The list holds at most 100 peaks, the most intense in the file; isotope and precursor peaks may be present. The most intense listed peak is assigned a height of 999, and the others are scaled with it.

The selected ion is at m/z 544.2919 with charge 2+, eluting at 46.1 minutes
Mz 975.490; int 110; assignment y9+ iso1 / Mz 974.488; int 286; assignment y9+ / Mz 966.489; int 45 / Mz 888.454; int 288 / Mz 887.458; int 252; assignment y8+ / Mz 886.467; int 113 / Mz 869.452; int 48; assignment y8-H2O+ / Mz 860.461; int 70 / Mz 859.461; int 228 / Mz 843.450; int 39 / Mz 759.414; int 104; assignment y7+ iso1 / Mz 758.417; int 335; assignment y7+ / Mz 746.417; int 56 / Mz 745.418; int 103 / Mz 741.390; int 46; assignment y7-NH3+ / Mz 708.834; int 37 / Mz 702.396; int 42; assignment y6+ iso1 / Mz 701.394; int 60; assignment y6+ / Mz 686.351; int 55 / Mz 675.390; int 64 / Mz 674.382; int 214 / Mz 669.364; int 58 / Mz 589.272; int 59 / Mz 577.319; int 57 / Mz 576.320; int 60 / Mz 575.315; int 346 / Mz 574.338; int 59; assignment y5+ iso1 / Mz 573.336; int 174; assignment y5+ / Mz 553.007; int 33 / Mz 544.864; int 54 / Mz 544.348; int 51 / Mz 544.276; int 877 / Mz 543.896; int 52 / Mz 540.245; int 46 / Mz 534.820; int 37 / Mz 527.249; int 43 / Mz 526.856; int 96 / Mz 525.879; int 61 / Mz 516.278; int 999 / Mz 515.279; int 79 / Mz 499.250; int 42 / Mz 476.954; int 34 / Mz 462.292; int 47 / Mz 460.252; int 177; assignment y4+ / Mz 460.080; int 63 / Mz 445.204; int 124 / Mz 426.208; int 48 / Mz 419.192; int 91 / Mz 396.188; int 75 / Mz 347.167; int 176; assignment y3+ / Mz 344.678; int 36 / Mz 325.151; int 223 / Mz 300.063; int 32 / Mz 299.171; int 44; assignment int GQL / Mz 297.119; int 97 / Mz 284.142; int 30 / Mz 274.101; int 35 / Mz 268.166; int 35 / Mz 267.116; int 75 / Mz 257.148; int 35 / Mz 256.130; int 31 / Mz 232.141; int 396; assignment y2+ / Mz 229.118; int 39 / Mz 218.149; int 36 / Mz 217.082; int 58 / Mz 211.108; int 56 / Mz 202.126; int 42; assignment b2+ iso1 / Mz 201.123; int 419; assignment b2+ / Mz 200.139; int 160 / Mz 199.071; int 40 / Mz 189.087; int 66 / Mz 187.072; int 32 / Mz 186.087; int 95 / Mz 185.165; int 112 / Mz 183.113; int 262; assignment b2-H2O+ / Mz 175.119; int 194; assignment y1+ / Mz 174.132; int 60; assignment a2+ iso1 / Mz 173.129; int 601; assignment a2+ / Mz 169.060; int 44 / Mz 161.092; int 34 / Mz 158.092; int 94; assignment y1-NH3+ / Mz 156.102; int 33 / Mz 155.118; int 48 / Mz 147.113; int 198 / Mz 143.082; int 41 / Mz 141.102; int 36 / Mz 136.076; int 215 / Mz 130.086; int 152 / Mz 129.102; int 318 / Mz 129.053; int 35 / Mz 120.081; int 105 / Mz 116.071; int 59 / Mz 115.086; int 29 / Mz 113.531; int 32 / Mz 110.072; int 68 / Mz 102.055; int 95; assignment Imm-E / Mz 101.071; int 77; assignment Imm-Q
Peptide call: LSEGQLIDGR (high)
Chemical formula: C45H78N14O17 | Calculated monoisotopic mass: 1086.5669 Da | Precursor error: +2.1 ppm | Backbone bonds with an ion: 9 of 9 | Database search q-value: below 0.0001 | Measured neutral mass: 1086.569 Da | Residues whose order the peaks leave open: none

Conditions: The study asks how loss of mitochondrial tRNA and ribosomal protein genes has reshaped the mitochondrial translation machinery, by comparing proteomes of purified mitochondria, purified chloroplasts and total leaf tissue across flowering plants with different mitochondrial gene content. Two biological replicates were taken per species and sample type. This subset holds the Arabidopsis thaliana purified chloroplast replicates. The sample: organism: Arabidopsis thaliana; strain: Col-0; material: purified chloroplasts from rosette leaves; time: about 9 weeks after sowing; medium: potting mix, short day (10 h light); extract: PreOmics iST lysis, S-trap tryptic digest. Proteolytic enzyme: trypsin. The fragmentation method was HCD, and the measurements were made on Q Exactive HF.